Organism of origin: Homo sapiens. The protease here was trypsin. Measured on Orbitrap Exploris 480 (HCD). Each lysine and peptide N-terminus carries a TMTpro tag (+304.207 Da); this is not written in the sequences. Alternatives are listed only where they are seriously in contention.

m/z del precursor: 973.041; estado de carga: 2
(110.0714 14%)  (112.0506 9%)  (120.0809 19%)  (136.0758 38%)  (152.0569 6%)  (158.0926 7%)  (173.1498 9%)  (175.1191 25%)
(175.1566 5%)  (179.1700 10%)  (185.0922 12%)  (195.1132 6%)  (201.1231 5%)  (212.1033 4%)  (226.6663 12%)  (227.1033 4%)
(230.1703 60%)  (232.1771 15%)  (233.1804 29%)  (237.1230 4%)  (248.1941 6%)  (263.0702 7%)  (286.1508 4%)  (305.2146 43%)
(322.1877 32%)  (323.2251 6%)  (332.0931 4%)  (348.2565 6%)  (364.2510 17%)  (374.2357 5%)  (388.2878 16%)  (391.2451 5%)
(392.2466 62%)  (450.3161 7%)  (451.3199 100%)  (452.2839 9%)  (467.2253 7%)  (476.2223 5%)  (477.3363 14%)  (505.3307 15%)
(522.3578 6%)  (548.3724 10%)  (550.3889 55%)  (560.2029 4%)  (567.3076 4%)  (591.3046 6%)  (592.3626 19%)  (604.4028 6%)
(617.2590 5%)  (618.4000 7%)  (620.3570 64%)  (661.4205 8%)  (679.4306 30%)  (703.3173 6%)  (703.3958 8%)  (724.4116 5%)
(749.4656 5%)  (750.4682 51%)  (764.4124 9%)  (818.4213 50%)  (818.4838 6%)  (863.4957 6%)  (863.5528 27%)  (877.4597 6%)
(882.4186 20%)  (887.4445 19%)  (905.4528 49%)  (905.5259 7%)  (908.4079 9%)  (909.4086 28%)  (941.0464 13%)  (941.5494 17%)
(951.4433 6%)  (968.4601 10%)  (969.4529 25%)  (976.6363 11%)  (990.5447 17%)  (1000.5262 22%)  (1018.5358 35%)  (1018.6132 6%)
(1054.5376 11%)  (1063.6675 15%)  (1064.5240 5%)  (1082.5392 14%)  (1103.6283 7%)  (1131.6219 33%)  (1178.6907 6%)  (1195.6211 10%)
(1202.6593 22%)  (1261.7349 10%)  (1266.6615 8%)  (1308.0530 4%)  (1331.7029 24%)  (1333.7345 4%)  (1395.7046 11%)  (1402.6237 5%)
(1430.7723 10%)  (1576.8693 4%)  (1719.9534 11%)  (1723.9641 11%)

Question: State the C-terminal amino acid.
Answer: K = lysine.

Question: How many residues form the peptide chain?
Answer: Peptide length = 12 residues.

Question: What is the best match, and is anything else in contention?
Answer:
1. SLDM(+15.99)DSIIAEVK 0.99

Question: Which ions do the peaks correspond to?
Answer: y1 (451.3199), y2 (550.3889), y3 (679.4306), y4 (750.4682), y5 (863.5528), y6 (976.6363), y7 (1063.6675), y8 (1178.6907), b1 (392.2466), b2 (505.3307), b3 (620.3570), b5 (882.4186), b6 (969.4529), b7 (1082.5392), b8 (1195.6211), b9 (1266.6615), b10 (1395.7046), y3-18 (661.4205), y9-64 (1261.7349), b4-64 (703.3958), b5-64 (818.4213), b6-64 (905.4528), b6-18 (951.4433), b7-64 (1018.5358), b7-18 (1064.5240), b8-64 (1131.6219), b9-64 (1202.6593), b10-64 (1331.7029), b11-64 (1430.7723), a1 (364.2510), a2 (477.3363), a3 (592.3626), a7 (1054.5376), p-64^2 (941.0464), whole tag (305.2146), p-64^2 isotope (941.5494)

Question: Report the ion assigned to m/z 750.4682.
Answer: The peak at m/z 750.4682 is assigned to y4, which represents the last 4 residues (AEVK), charge 1+.

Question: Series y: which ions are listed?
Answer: y1, y2, y3, y4, y5, y6, y7 and y8.

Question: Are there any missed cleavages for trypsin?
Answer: No missed cleavages.

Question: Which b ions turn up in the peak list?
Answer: b1, b2, b3, b5, b6, b7, b8, b9 and b10.